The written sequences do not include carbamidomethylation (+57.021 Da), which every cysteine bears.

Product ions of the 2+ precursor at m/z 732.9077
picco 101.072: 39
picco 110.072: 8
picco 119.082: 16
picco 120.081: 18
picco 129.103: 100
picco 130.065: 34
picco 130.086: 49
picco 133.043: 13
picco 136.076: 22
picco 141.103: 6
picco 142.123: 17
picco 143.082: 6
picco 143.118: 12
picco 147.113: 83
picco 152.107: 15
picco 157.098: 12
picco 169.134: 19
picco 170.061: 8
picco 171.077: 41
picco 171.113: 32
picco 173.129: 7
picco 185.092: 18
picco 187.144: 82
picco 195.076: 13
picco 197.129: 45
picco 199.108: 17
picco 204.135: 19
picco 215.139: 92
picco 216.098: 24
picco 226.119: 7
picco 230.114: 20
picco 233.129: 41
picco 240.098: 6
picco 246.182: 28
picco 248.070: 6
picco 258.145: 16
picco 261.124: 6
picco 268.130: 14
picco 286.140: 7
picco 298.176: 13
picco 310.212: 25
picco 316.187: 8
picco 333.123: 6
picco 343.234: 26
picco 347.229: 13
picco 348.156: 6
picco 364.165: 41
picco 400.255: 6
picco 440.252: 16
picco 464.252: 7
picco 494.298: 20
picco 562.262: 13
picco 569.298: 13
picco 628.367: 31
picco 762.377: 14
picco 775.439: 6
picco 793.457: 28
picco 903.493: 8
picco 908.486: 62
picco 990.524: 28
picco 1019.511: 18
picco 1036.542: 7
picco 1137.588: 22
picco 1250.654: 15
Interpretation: LTITQDGNKFTVK (prob. 99%)
PTMs: none
Chemical formula: C65H109N17O21
Explained intensity: 54%
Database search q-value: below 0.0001
Protein: Fatty acid-binding protein, intestinal (Fabp2, P55050)
Residues whose order the peaks leave open: L1-T2, G7-K9
Identified fragments: 101.072 is immonium Q | 120.081 is immonium F | 129.103 is y1-H2O | 130.086 is y1-NH3 | 147.113 is y1 | 187.144 is a2 | 197.129 is b2-H2O | 215.139 is b2 | 230.114 is internal TQ | 246.182 is y2 | 298.176 is internal TIT-H2O | 310.212 is b3-H2O | 316.187 is internal TIT | 347.229 is y3 | 494.298 is y4 | 569.298 is y10 2+ | 793.457 is y7 | 908.486 is y8 | 1019.511 is y9-NH3 | 1036.542 is y9 | 1137.588 is y10

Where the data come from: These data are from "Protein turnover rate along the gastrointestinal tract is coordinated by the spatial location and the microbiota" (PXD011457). Source species: Mus musculus. The sample: fraction: SAX fraction pH 11. Enzyme: trypsin. Fragmented by HCD.